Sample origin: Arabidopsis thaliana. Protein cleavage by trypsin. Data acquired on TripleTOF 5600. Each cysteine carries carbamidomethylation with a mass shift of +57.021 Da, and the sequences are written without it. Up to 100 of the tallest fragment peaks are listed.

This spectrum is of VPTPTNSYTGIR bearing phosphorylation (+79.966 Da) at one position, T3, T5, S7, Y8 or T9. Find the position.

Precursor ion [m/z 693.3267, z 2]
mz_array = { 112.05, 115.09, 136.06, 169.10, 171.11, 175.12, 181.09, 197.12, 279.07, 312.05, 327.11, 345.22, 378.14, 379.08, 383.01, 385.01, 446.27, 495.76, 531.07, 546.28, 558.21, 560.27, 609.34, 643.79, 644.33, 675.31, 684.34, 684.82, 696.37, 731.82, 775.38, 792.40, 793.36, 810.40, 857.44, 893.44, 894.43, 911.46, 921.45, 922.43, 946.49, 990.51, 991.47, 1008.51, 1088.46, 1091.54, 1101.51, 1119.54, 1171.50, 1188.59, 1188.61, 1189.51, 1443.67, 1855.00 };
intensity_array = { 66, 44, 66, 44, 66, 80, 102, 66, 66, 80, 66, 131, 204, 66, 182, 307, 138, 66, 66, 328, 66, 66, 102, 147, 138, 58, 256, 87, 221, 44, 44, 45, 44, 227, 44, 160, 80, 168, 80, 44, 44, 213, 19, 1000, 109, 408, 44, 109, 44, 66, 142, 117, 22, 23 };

Placement on T3 fits b3 at 378.14, y8 at 911.46 and y9 at 1008.51; placement on T5 does not. Placement on T3 fits y6 at 696.37, y7 at 810.40 and y9 at 1008.51; placement on S7 does not. Agreement with y6 at 696.37, y7 at 810.40 and y9 at 1008.51 is found for T3 but not for Y8. The site turns out to be T3: VPT(ph)PTNSYTGIR.

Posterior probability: 99%
Fragment annotation: b2 (197.12), y3 (345.22), b3 (378.14), y4 (446.27), y9-H2O^2+ (495.76), y10-H3PO4^2+ (546.28), y5 (609.34), y11^2+ (643.79), precursor-H3PO4^2+ (644.33), precursor-NH3^2+ (684.82), y6 (696.37), y7-H2O (792.40), y7 (810.40), y8-H2O (893.44), y8-NH3 (894.43), y8 (911.46), y9-H2O (990.51), y9-NH3 (991.47), y9 (1008.51), y10-H3PO4 (1091.54), y10-H2O (1171.50), y11-H3PO4 (1188.61), y10 (1189.51)